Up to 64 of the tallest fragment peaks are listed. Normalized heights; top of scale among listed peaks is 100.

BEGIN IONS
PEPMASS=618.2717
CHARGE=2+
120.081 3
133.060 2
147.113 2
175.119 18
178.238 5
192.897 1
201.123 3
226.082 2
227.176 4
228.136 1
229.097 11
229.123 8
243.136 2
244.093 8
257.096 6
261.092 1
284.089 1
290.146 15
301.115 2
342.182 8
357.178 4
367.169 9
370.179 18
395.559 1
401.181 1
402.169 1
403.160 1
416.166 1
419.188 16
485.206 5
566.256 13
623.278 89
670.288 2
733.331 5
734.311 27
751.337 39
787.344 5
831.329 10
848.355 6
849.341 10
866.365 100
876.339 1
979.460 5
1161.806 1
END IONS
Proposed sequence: C[Pyro-carbamidomethyl]LIDQGFEDR
ID confidence: 75%
Could also be: something unlisted [25%]
Observed mass: 1234.529 Da
Peak annotations: immonium F = 120.081; y1 = 175.119; LI internal = 227.176; DQ internal = 244.093; b2 = 257.096; y2 = 290.146; DQG internal = 301.115; a3 = 342.182; IDQ internal = 357.178; y6-18(2+) = 367.169; b3 = 370.179; y3-18 = 401.181; y3 = 419.188; b4 = 485.206; y4 = 566.256; y5 = 623.278; b6 = 670.288; y6-18 = 733.331; y6-17 = 734.311; y6 = 751.337; y7-18 = 848.355; y7-17 = 849.341; y7 = 866.365

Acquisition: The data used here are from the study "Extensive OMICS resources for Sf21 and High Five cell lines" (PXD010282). Species in the dataset: Spodoptera frugiperda and Trichoplusia ni. The sample: strain: High Five; material: cells; extract: tryptic peptides, high pH reversed-phase prefractionated; method: MaxQuant Andromeda peak list, HCD FTMS. The proteins were cleaved with trypsin. Where isotope peaks gave a fragment's charge, it was converted to its singly charged m/z.